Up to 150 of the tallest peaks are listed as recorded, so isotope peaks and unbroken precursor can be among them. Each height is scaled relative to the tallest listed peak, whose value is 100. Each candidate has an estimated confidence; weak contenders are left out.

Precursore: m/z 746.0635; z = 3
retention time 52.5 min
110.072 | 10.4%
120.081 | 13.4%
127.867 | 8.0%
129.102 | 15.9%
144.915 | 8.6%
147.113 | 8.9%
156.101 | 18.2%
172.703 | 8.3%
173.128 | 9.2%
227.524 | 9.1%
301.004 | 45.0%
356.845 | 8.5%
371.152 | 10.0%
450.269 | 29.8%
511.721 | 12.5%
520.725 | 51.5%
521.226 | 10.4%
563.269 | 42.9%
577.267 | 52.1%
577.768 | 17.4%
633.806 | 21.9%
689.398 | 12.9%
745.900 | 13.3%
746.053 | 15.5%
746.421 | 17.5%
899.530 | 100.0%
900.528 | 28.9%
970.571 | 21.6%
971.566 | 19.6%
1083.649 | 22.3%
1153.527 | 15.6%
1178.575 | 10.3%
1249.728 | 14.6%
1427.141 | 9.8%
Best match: HTSDHYIEGLLAPISK(lac)VQR (0.40); alternatively something else (0.60)
Measured neutral mass: 2235.169 Da
Interpreted peaks:
H immonium	110.072
b6^2+	371.152
y7^2+	450.269
b9-18^2+	511.721
b9^2+	520.725
b9^2+ M+1	521.226
b10^2+	577.267
b10^2+ M+1	577.768
b11^2+	633.806
y5	689.398
y7	899.530
y7 M+1	900.528
y8	970.571
y8 M+1	971.566
y9	1083.649
b10	1153.527

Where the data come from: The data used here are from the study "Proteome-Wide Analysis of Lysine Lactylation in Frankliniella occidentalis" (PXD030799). This one is from Frankliniella sp. BIOUG14947-G11. Sample details: material: whole insect; extract: anti-lactyllysine immunoaffinity enrichment. Peptides were produced with trypsin as the protease. Measured on Q Exactive HF (HCD).